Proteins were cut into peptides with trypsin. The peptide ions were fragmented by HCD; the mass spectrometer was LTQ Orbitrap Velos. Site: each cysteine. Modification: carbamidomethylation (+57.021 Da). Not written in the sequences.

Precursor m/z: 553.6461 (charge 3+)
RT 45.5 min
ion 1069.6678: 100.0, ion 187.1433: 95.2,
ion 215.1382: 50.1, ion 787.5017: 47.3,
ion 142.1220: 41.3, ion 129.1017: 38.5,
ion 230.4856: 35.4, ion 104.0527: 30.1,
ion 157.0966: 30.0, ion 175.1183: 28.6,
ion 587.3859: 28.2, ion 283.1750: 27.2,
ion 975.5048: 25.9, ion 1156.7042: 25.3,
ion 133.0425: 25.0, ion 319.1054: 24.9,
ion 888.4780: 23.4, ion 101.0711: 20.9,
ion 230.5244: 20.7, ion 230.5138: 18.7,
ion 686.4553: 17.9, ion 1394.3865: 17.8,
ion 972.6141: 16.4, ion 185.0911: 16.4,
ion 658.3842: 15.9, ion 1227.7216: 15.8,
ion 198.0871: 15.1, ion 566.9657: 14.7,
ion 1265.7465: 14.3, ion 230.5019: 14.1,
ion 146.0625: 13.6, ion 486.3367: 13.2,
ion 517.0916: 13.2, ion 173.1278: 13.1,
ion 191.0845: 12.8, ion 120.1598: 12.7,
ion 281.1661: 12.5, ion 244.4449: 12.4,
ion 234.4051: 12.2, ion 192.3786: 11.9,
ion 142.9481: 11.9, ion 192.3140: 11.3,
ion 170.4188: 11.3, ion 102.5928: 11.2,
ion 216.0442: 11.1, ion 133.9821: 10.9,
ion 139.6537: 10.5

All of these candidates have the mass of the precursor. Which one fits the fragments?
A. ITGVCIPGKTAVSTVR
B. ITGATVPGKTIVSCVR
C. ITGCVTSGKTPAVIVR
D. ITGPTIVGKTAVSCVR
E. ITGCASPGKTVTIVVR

Answer E: ITGCASPGKTVTIVVR. The b and y ions that match come to 3 for A, 2 for B, 4 for C, 2 for D and 9 for E.

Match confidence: very strong
Annotation: [(175.1183, "y1"), (486.3367, "y4"), (587.3859, "y5"), (686.4553, "y6"), (787.5017, "y7"), (972.6141, "y9"), (1069.6678, "y10"), (1156.7042, "y11"), (215.1382, "b2"), (187.1433, "a2"), (283.1750, "internal-PGK"), (319.1054, "internal-TGC"), (133.0425, "imm. C(cam)")]